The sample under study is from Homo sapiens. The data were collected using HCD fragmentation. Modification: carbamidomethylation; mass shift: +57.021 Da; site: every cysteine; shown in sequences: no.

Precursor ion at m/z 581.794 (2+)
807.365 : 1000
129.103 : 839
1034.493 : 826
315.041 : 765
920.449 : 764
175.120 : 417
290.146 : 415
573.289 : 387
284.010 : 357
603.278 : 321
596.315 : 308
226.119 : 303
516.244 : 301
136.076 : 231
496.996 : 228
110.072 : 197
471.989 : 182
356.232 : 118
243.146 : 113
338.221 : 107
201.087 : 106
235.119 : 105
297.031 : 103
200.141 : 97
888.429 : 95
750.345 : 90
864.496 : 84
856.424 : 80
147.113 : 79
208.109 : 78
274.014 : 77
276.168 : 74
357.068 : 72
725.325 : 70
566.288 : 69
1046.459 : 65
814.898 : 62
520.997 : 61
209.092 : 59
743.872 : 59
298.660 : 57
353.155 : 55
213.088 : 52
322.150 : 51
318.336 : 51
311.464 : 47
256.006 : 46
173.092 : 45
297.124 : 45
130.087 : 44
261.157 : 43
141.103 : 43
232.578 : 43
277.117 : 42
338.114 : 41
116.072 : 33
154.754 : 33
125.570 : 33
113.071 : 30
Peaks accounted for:
y(1)	175.120
y(2)	290.146
y(4)	516.244
y(5)	603.278
y(6)	750.345
y(7)	807.365
y(8)	920.449
y(9)	1034.493
b(2)	243.146
b(3)	356.232
b(2)-NH3	226.119
b(3)-H2O	338.221
b(8)-NH3	856.424
precursor-NH3 2+	573.289
Leading candidate: KNLGFSPEDR
Confidence: highly likely
Formula: C50H79N15O17 | Intensity explained: 49% | Backbone bonds with an ion: 8 of 9 | Protein: Bifunctional 3'-phosphoadenosine 5'-phosphosulfate synthase 1 (PAPSS1, O43252) | Stretches of unproven order: P7-E8